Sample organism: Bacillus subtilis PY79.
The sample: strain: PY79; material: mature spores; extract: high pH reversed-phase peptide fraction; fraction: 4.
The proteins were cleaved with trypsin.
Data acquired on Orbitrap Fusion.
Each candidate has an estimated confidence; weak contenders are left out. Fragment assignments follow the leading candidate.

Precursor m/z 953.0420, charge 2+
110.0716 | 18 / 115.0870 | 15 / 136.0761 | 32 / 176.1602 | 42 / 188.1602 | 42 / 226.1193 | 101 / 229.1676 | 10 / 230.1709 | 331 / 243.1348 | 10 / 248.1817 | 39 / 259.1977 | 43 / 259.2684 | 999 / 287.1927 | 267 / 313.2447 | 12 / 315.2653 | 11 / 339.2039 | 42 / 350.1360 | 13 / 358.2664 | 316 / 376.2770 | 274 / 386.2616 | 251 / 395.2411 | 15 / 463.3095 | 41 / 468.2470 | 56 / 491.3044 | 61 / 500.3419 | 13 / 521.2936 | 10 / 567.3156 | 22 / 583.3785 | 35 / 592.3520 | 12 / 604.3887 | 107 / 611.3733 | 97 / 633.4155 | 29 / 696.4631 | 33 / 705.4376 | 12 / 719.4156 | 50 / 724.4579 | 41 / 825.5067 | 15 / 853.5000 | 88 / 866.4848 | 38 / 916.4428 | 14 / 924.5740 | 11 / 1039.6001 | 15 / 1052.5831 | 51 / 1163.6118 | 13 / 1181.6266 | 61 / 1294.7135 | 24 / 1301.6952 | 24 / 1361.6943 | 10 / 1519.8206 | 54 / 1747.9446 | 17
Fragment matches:
226.1193 internal-PQ
230.1709 whole tag
243.1348 internal-IE
259.1977 a(1)
287.1927 b(1)
339.2039 internal-PQI
350.1360 internal-SFD
358.2664 a(2)
376.2770 y(1)
386.2616 b(2)
468.2470 internal-PQIE
491.3044 y(2)
567.3156 internal-PQIEV
583.3785 a(4)
604.3887 y(3)
611.3733 b(4)
696.4631 a(5)
719.4156 y(4)
724.4579 b(5)
825.5067 a(6)
853.5000 b(6)
866.4848 y(5)
1039.6001 b(8)
1052.5831 y(7)
1163.6118 y(8)-H2O
1181.6266 y(8)
1294.7135 y(9)
1301.6952 b(10)
1519.8206 y(11)
Ranked matches: {"(tmt)-GVPQIEVSFDIDK(tmt)": 0.99}
Elemental formula: C81[13C]8H143N17[15N]2O26; Error: +1.8 ppm; Bond coverage: 10 of 12; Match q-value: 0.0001; Protein: Chaperone protein DnaK (dnaK, P17820); Organism: Bacillus subtilis; Measured neutral mass: 1904.069 Da